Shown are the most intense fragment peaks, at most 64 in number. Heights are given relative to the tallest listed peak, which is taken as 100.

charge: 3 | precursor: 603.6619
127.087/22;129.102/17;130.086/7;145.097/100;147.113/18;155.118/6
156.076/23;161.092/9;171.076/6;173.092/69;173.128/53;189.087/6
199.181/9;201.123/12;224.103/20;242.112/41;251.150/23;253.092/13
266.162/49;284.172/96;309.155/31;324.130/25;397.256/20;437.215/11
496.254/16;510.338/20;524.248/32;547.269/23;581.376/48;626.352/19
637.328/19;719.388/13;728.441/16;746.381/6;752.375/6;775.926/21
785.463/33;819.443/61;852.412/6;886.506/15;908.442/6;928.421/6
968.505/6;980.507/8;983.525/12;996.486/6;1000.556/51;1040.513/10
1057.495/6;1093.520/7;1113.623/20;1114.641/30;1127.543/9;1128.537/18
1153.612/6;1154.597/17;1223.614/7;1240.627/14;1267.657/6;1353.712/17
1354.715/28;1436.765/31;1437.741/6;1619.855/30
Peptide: ATSIADHLNTGFALIHK
Reliability: 99%
Close rivals: none in contention
Formula: C81H129N23O24
Mass error: +3.2 ppm
Bond coverage: 12 of 16
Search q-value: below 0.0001
From protein: ribose-phosphate diphosphokinase (SMACR_00772, A0A8S8ZZX8)
Measured neutral mass: 1807.964 Da
Ions assigned: 147.113 is y1+ | 284.172 is y2+ | 397.256 is y3+ | 510.338 is y4+ | 581.376 is y5+ | 728.441 is y6+ | 785.463 is y7+ | 886.506 is y8+ | 1000.556 is y9+ | 1113.623 is y10+ | 1436.765 is y13+ | 173.092 is b2+ | 129.102 is y1-H2O+ | 130.086 is y1-NH3+ | 266.162 is y2-H2O+ | 983.525 is y9-NH3+ | 1619.855 is y15-NH3+ | 242.112 is b3-H2O+ | 145.097 is a2+ | 161.092 is int TS-CO | 171.076 is int TS-H2O | 173.128 is int SI-CO | 189.087 is int TS | 201.123 is int SI | 251.150 is int HL | 253.092 is int DH | 324.130 is int ADH | 437.215 is int IADH

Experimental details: This one is from Sordaria macrospora. The sample: strain: R19027 (wild type); genotype: wild type; genome: PRJNA391581; material: mycelium; time: 7 days; medium: BMM liquid medium; method: trypsin digestion, pH 8. Digestion: trypsin.